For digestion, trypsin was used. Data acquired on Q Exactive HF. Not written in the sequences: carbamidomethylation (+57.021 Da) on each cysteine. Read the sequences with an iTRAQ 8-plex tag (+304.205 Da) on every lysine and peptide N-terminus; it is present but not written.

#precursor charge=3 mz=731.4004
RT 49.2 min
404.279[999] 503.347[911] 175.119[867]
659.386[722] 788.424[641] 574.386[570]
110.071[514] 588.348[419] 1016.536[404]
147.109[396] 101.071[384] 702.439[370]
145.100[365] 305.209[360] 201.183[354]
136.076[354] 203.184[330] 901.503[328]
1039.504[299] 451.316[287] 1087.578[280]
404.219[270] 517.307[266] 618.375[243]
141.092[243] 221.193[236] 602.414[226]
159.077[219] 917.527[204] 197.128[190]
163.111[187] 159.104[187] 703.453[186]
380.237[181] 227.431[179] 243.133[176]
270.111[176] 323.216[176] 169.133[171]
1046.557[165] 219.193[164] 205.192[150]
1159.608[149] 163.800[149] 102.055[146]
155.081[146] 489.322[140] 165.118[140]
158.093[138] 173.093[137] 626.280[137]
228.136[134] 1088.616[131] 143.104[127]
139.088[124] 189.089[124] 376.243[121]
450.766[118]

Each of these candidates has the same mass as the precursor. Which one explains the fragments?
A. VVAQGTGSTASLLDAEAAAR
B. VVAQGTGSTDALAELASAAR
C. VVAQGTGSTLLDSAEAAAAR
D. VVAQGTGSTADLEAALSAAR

The answer is D. b and y ion matches: 8 for A, 11 for B, 7 for C and 14 for D.

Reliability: confident, 99%
Peaks accounted for:
101.071  imm Q
102.055  imm E
155.081  TA-H2O internal
158.093  y1-NH3
159.077  GT internal
173.093  TA internal
175.119  y1
243.133  LE internal
404.219  y4
404.279  b1
503.347  b2
517.307  y5
574.386  b3
588.348  y6
659.386  y7
702.439  b4
788.424  y8
901.503  y9
917.527  b7
1016.536  y10
1087.578  y11
1159.608  b10-NH3